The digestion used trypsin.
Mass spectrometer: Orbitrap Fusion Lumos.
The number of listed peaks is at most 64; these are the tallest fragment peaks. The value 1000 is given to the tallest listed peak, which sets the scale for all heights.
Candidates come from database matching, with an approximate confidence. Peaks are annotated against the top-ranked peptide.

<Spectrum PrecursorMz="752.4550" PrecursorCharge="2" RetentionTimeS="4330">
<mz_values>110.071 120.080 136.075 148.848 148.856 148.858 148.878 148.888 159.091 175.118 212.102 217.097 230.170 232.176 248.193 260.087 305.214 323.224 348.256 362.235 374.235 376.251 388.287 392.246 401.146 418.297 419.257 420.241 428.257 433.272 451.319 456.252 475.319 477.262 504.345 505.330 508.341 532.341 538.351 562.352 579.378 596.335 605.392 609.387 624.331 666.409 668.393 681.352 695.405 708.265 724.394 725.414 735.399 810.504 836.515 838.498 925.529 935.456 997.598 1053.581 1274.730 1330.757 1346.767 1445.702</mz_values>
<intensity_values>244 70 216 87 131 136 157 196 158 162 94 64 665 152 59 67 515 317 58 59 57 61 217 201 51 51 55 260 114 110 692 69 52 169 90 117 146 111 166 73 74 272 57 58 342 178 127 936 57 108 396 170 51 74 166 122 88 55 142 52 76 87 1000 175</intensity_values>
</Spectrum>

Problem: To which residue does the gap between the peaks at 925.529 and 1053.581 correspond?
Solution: The step is 128.052; glutamine (Q) has residue mass 128.059 and matches it.

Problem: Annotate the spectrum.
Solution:
y1 +K(+304.21) 451.32
y2 +Q 579.38
y3 +S 666.41
y5 +GI 836.52
b1 +(+304.21)-S 392.25
b2 +L 505.33
b3 +Y 668.39
b4 +G 725.41
b5 +I 838.50
b6 +S 925.53
b7 +Q 1053.58
y2-NH3 562.35
a5 810.50
imm(Y) 136.08
tag ion 305.21

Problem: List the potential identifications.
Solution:
- (+304.21)-SLYGISQK(+304.21), firm, 99%